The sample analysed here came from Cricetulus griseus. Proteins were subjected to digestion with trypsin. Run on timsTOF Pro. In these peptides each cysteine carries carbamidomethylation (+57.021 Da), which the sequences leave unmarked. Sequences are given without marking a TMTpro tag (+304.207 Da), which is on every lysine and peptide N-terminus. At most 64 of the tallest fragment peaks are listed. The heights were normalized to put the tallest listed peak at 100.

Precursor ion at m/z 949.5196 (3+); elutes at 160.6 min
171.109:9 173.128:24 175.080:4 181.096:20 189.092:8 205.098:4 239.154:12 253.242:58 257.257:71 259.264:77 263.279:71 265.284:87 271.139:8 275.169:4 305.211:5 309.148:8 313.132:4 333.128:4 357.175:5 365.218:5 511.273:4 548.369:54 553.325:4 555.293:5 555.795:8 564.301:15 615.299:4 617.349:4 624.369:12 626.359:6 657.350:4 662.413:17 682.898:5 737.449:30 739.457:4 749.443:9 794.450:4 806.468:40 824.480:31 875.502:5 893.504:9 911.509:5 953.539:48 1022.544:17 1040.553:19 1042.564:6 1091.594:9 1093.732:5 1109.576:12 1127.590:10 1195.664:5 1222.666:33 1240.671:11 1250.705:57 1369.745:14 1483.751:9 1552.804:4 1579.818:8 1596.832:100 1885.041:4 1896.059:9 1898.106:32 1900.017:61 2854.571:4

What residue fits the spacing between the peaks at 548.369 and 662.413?
Delta = 114.044; match: asparagine (N) (residue mass 114.043).

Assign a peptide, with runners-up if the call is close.
FTALSSESIENLPTVFGSNPK (confidence 99%)

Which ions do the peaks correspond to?
1596.83 (b12); 1250.71 (y9); 548.37 (y2); 953.54 (y6); 806.47 (y5); 1222.67 (b9-H2O); 824.48 (b5); 737.45 (b4); 1040.55 (b7); 662.41 (y3); 1022.54 (b7-H2O); 624.37 (b3); 1109.58 (b8-H2O); 1240.67 (b9); 1127.59 (b8); 749.44 (y4); 893.50 (b6-H2O); 1483.75 (b11); 1579.82 (b12-NH3); 305.21 (whole tag); 911.51 (b6); 357.18 (internal-IEN); 553.33 (b2); 205.10 (internal-FG); 617.35 (y9-NH3++)

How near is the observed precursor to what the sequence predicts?
Error +0.4 ppm vs. calculated m/z 949.5192.

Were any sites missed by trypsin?
None.

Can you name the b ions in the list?
b2, b3, b4, b5, b6, b7, b8, b9, b11 and b12.

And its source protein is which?
Golgi-specific brefeldin A-resistance guanine nucleotide exchange factor 1 (GBF1, Q9R1D7), residues 982 to 1002 (not unique: other genes encoding it, 2).